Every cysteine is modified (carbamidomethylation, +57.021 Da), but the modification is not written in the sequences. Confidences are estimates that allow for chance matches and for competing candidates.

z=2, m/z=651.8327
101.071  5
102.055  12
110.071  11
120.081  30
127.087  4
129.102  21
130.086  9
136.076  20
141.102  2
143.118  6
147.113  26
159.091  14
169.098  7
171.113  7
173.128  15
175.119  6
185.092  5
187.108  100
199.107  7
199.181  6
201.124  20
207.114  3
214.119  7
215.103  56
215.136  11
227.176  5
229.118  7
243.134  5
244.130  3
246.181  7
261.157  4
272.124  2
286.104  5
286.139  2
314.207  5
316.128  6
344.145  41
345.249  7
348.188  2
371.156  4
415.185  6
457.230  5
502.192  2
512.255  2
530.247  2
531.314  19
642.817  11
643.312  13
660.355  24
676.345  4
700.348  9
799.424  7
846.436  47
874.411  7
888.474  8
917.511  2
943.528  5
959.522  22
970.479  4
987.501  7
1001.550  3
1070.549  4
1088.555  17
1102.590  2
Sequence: DVELWEGEVVK 99%
PTMs: none; Chemical formula: C59H91N13O20; Monoisotopic mass: 1301.6503 Da; Intensity explained: 66%; Cleavages seen: 8 of 10; Protein match: LIM domain and actin-binding protein 1 (LIMA1, Q9UHB6); Protein's organism: Homo sapiens
Interpreted peaks: 102.055: immonium E; 129.102: y1-18; 130.086: y1-17; 147.113: y1; 159.091: immonium W; 187.108: a2; 201.124: internal VE-28; 215.103: b2; 229.118: internal VE; 243.134: internal EL; 246.181: y2; 286.139: internal GEV; 316.128: internal WE; 344.145: b3; 345.249: y3; 415.185: internal EGEV; 457.230: b4; 502.192: internal WEGE; 531.314: y5; 643.312: b5; 660.355: y6; 846.436: y7; 959.522: y8; 1070.549: y9-18; 1088.555: y9

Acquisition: The biological source of the sample is Homo sapiens. Recorded for this sample: run type: fraction series; strain: Hep3B; material: cells; health: hepatocellular carcinoma; method: Q Exactive, data-dependent LC-MS/MS; fraction: fraction 19. Peptide fragmentation: HCD.